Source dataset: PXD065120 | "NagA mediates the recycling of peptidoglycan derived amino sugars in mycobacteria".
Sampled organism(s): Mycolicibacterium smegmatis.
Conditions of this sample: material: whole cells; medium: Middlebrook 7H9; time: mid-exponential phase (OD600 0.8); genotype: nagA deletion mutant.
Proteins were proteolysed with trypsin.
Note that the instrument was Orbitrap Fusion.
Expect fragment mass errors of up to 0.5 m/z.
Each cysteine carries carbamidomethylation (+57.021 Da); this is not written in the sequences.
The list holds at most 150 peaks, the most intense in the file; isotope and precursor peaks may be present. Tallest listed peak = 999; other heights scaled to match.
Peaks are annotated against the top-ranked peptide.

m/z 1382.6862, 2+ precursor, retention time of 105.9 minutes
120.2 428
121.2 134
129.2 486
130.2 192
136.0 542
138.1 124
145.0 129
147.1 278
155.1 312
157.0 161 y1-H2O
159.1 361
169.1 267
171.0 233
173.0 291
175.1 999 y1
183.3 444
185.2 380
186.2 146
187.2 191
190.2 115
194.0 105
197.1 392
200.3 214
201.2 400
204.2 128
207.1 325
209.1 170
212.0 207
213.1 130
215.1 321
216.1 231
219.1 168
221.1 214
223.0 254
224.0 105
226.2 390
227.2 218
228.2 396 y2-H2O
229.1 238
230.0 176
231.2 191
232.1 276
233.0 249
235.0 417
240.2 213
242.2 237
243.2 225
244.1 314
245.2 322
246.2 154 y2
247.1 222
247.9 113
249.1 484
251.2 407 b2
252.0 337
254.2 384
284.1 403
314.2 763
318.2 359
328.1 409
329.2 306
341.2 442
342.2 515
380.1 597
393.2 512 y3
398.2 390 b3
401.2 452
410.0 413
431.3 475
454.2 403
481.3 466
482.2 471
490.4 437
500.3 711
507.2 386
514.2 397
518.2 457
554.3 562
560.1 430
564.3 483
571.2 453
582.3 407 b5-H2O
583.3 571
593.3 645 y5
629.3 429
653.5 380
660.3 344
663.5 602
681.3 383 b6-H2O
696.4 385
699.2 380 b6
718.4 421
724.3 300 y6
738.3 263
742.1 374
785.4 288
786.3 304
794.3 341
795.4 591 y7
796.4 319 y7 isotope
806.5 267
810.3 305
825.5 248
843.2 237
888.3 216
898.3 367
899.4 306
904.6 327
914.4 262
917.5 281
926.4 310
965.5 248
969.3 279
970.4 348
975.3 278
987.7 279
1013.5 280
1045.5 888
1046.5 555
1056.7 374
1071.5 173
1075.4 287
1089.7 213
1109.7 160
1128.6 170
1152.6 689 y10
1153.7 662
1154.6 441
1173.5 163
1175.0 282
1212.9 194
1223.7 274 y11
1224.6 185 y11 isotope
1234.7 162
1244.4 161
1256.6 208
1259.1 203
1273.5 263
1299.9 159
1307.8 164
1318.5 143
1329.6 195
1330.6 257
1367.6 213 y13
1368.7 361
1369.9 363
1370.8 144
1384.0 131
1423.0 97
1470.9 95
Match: YSFTTVEPGVSQTGSAPFIAMTVFAR
Estimated probability: 0.90
Elemental formula: C126H190N30O38S
Calculated mass: 2763.3578 Da
Intensity explained: 15%
Source protein: Protocatechuate 3,4-dioxygenase, alpha subunit (pcaG, A0QVK1)
Taxon: Mycolicibacterium smegmatis
Measured neutral mass: 2763.358 Da